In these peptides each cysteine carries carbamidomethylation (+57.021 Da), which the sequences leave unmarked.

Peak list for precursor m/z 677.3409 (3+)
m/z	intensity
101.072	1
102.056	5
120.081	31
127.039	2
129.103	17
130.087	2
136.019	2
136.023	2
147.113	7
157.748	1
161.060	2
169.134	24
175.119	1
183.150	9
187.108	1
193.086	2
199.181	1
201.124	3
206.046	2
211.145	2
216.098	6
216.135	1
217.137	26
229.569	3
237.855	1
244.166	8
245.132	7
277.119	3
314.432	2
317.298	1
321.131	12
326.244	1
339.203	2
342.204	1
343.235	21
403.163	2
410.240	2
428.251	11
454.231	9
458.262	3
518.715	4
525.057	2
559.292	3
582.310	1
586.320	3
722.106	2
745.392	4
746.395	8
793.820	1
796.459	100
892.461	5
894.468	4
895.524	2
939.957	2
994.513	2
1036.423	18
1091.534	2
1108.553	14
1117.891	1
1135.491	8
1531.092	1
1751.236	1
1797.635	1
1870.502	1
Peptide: GSKADEDGFEVVPIQDPVK
How sure: probable
Alternative assignments: none
Chemical formula: C89H140N22O32; Calculated monoisotopic mass: 2029.0004 Da; Precursor mass error: +0.2 ppm; Matched intensity: 57%; Cleavages seen: 7 of 18; Protein match: pre-rRNA 2'-O-ribose RNA methyltransferase FTSJ3 (Ftsj3, Q9DBE9); Position in protein: 632-650; Taxon: Mus musculus; Order taken from the database: G1-E10, P13-I14, P17-V18
Annotation:
101.072	1	Imm-Q
102.056	5	Imm-E
120.081	31	Imm-F
127.039	2	unknown
129.103	17	y1-H2O
130.087	2	y1-NH3
136.019	2	unknown
136.023	2	unknown
147.113	7	y1
157.748	1	unknown
161.060	2	unknown
169.134	24	unknown
175.119	1	unknown
183.150	9	internal PI-CO
187.108	1	unknown
193.086	2	unknown
199.181	1	unknown
201.124	3	unknown
206.046	2	unknown
211.145	2	internal PI
216.098	6	unknown
216.135	1	internal SK
217.137	26	unknown
229.569	3	unknown
237.855	1	unknown
244.166	8	unknown
245.132	7	unknown
277.119	3	internal FE
314.432	2	unknown
317.298	1	unknown
321.131	12	unknown
326.244	1	unknown
339.203	2	internal PIQ
342.204	1	unknown
343.235	21	y3
403.163	2	unknown
410.240	2	unknown
428.251	11	unknown
454.231	9	internal PIQD
458.262	3	y4
518.715	4	b10++
525.057	2	unknown
559.292	3	unknown
582.310	1	unknown
586.320	3	y5
722.106	2	unknown
745.392	4	unknown
746.395	8	unknown
793.820	1	unknown
796.459	100	y7
892.461	5	unknown
894.468	4	unknown
895.524	2	y8
939.957	2	unknown
994.513	2	unknown
1036.423	18	b10
1091.534	2	unknown
1108.553	14	unknown
1117.891	1	unknown
1135.491	8	b11
1531.092	1	unknown
1751.236	1	unknown
1797.635	1	unknown
1870.502	1	unknown

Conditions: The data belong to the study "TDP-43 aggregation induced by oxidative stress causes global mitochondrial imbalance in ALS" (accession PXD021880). The sample was taken from Mus musculus. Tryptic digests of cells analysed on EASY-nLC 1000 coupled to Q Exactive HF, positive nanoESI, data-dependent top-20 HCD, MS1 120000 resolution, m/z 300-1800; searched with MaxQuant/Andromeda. Proteins were proteolysed with trypsin. Acquisition was done on Q Exactive HF. These are deconvoluted peaks, so an ion of higher charge, the precursor included, can appear at its 1+ m/z.